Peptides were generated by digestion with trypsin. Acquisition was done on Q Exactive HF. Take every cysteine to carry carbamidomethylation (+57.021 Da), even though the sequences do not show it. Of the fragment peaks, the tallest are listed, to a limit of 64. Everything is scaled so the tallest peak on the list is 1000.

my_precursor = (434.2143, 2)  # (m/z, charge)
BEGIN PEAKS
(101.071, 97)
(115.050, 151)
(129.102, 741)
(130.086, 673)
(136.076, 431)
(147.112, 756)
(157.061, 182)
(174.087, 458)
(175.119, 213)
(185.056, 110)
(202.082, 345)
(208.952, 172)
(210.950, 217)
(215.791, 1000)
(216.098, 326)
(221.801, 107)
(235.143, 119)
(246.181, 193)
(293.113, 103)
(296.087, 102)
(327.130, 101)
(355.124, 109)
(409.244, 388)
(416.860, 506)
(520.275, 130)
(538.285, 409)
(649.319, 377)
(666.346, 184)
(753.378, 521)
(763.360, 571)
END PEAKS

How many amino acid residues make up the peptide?
The peptide is 7 residues long.

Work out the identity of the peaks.
101.07 is Q immonium, 129.10 is y1-H2O, 130.09 is y1-NH3, 136.08 is Y immonium, 147.11 is y1, 174.09 is a2, 185.06 is b2-NH3, 202.08 is b2, 216.10 is int. SQ, 246.18 is y2, 293.11 is int. EY, 409.24 is y3, 520.28 is y4-H2O, 538.29 is y4, 649.32 is y5-NH3, 666.35 is y5, 753.38 is y6

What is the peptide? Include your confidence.
NSQEYVK
Match probability: 99%
Also possible: n/a

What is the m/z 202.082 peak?
Peak at m/z 202.082, assigned b2: the first 2 residues (NS), charge 1+.

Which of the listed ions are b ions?
b2.

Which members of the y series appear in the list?
y1, y2, y3, y4, y5 and y6.